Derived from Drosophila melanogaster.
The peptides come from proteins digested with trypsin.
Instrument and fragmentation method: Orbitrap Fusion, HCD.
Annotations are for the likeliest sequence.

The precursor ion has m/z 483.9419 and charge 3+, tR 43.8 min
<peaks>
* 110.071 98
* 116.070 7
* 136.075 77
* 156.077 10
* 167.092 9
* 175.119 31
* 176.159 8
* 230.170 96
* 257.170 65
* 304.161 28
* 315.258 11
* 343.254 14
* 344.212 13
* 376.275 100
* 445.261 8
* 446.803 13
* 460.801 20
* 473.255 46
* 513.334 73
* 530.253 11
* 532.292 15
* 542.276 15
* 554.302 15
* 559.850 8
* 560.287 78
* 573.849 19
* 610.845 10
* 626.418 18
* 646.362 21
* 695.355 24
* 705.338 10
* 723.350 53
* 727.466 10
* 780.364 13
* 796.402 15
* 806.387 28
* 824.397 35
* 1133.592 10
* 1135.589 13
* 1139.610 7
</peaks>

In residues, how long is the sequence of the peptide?
A total of 8 residues.

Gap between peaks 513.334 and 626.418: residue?
Taking the difference yields 113.084, in agreement with leucine or isoleucine (L/I), residue mass 113.084.

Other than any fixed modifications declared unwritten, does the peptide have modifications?
Reportable modification: yes; a TMT 6/10/11-plex tag on the N-terminus and a TMT 6/10/11-plex tag on K8.

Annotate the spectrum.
[(110.071, "imm H"), (136.075, "imm Y"), (230.170, "cleaved tag"), (257.170, "y2++"), (344.212, "b1"), (376.275, "y1"), (445.261, "a2"), (473.255, "b2"), (513.334, "y2"), (532.292, "a3"), (542.276, "b3-H2O"), (560.287, "b3"), (626.418, "y3"), (695.355, "a4"), (705.338, "b4-H2O"), (723.350, "b4"), (727.466, "y4"), (796.402, "a5"), (806.387, "b5-H2O"), (824.397, "b5")]

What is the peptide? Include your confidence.
[TMT6plex]-NESYTLHK[TMT6plex] 99%

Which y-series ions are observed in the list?
y1, y2, y3 and y4.

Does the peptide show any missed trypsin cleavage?
No, none.